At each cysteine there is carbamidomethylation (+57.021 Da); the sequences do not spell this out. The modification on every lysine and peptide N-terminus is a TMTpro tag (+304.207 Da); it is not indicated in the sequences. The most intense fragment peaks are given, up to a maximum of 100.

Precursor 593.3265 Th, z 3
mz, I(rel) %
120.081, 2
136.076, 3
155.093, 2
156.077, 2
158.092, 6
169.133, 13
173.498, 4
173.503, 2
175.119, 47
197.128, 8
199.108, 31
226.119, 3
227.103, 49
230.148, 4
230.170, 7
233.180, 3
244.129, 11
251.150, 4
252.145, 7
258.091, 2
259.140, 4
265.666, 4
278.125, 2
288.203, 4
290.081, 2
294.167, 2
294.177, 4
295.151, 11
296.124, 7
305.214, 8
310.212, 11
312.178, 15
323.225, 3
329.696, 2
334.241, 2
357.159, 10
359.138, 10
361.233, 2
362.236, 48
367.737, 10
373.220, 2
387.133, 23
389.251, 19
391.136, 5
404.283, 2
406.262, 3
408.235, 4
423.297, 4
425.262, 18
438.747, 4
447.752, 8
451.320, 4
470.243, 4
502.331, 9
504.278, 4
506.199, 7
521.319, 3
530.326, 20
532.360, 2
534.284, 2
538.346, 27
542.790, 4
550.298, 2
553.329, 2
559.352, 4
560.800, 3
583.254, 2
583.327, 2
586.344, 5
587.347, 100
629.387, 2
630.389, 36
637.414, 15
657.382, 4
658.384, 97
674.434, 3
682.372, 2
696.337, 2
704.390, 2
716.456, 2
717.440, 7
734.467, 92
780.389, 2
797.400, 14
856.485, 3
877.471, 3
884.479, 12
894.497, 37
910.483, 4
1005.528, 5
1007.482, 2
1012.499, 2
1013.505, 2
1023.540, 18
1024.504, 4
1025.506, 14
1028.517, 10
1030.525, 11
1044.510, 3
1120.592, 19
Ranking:
1) GPAGAPECPVLIHR	almost certain
Chemical formula: C72[13C]7H129N21[15N]2O21S | Theoretical neutral mass: 1776.9630 Da | Protein: Threonine--tRNA ligase, mitochondrial (Tars2, Q68FW7) | Measured neutral mass: 1776.958 Da | Order taken from the database: P2-A3
Fragment ions: 158.092 y1-NH3, 169.133 int(PV-CO), 175.119 y1, 197.128 int(PV), 199.108 int(PE-CO), 226.119 int(PAG), 227.103 int(PE), 251.150 int(IH), 258.091 int(CP), 290.081 int(EC), 294.167 y2-H2O, 295.151 y2-NH3, 305.214 whole tag, 310.212 int(PVL), 312.178 y2, 334.241 a1, 357.159 int(CPV), 362.236 b1, 367.737 y6(2+), 387.133 int(PEC), 408.235 y3-NH3, 423.297 int(PVLI), 425.262 y3, 447.752 y7(2+), 470.243 int(CPVL), 502.331 a3, 521.319 y4-NH3, 530.326 b3, 538.346 y4, 559.352 a4, 560.800 y9(2+), 583.254 int(PECPV), 587.347 b4, 630.389 a5, 637.414 y5, 658.384 b5, 696.337 int(PECPVL), 717.440 y6-NH3, 734.467 y6, 856.485 a7, 877.471 y7-NH3, 884.479 b7, 894.497 y7, 1005.528 y8-H2O, 1023.540 y8, 1044.510 b8, 1120.592 y9
Probably co-isolated: TFEDITR/2 at m/z 593.33, with 389.251 y3, 504.278 y4, 553.329 b2, 682.372 b3, 780.389 y6, 797.400 b4, 910.483 b5

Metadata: The sample was sourced from Rattus norvegicus. Conditions of this sample: material: whole brain. Protein cleavage by trypsin. Fragmentation by HCD; spectra measured on Orbitrap Fusion.